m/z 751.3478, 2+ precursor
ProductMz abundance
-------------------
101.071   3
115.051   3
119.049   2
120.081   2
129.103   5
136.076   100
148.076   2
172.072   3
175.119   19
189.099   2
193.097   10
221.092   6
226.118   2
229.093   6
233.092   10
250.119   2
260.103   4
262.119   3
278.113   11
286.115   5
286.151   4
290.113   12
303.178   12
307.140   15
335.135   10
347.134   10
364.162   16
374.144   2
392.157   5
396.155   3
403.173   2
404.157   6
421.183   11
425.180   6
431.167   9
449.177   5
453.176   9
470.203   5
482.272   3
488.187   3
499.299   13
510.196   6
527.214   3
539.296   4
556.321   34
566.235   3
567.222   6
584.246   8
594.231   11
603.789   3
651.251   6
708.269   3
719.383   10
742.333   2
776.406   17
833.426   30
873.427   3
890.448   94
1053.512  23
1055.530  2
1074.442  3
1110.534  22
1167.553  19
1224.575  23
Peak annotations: y1 +R 175.119 | y2 +Q 303.178 | y4 +PV 499.299 | y5 +G 556.321 | y6 +Y 719.383 | y7 +G 776.406 | y8 +G 833.426 | y9 +G 890.448 | y10 +Y 1053.512 | y11 +G 1110.534 | y12 +G 1167.553 | y13 +G 1224.575 | b2 +GG 115.051 | b3 +Y 278.113 | b4 +G 335.135 | b5 +G 392.157 | b6 +G 449.177 | y2-NH3 286.151 | y4-NH3 482.272 | y5-NH3 539.296 | y9-NH3 873.427 | b3-H2O 260.103 | b5-H2O 374.144 | b6-H2O 431.167 | b7-H2O 594.231 | b8-H2O 651.251 | b9-H2O 708.269 | a3 250.119 | a4 307.140 | a5 364.162 | a6 421.183 | precursor-H2O++ 742.333 | int. GGG 172.072 | int. GY-CO 193.097 | int. GY 221.092 | imm(Q) 101.071 | imm(Y) 136.076
ID: GGYGGGYGGGYGPVQR
Assignment confidence: 99%
Not ruled out: none found
Mods: none
Molecular formula: C66H92N20O21
Calculated mass: 1500.6746 Da
Bond coverage: 13 of 15
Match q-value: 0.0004
Source protein: Chorion protein S15 (Cp15, P07185)
Species: Drosophila melanogaster
Neutral mass: 1500.681 Da

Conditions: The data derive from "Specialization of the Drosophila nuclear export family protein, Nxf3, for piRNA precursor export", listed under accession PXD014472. The sample was prepared from Drosophila melanogaster. Ovaries from about 100 w1118 flies lysed in RIPA buffer, Nxf3 immunoprecipitated with an antibody on protein A/G magnetic beads, trypsin-digested on beads, analysed on a Q Exactive HF and searched with SequestHT in Proteome Discoverer 2.2. Recorded for this sample: strain: w1118; material: ovary; genotype: wild type (control); time: 3-5 days old; treatment: Nxf3 immunoprecipitation; extract: anti-Nxf3 immunoprecipitate, on-bead trypsin digest. Proteins were subjected to digestion with trypsin. Instrument used: Q Exactive HF. Fragmentation used: HCD.